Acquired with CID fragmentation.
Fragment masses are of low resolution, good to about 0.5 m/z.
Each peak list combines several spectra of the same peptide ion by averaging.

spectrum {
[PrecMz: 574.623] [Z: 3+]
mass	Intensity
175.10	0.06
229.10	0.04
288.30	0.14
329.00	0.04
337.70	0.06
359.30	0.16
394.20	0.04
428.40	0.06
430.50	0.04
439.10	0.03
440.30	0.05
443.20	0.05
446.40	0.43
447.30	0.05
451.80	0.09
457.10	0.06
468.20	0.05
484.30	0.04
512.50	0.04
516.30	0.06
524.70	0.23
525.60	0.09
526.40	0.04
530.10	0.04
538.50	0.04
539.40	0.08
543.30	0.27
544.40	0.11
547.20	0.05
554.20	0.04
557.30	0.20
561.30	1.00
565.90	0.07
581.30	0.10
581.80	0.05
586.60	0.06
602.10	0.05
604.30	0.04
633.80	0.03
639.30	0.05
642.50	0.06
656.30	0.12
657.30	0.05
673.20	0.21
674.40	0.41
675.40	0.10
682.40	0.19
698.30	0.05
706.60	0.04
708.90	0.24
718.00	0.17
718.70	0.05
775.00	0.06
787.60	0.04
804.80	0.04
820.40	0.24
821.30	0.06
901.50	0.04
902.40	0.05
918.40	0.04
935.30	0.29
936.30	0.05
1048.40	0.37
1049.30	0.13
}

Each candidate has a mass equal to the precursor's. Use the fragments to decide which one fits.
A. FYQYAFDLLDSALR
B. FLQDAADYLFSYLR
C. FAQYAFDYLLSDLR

A - FYQYAFDLLDSALR.

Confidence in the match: 0.99
Assigned peaks: y(1)+ at 175.10; y(2)+ at 288.30; y(3)+ at 359.30; y(4)+ at 446.40; y(5)+ at 561.30; y(6)+ at 674.40; y(7)+ at 787.60; y(7)++ at 394.20; y(8)+ at 902.40; y(8)++ at 451.80; y(11)++ at 642.50; y(12)++ at 706.60; b(3)+ at 439.10; b(5)+ at 673.20; b(6)+ at 820.40; b(7)+ at 935.30; b(7)++ at 468.20; b(8)+ at 1048.40; b(8)++ at 524.70; b(9)++ at 581.30; b(11)++ at 682.40; b(12)++ at 718.00; y(5)-H2O+ at 543.30; b(12)-H2O++ at 708.90; b(5)-NH3+ or y(6)-H2O+ at 656.30; y(4)+ M+1 at 447.30; y(5)-H2O+ M+1 at 544.40; y(6)+ M+1 at 675.40; b(6)+ M+1 at 821.30; b(7)+ M+1 at 936.30; b(8)+ M+1 at 1049.30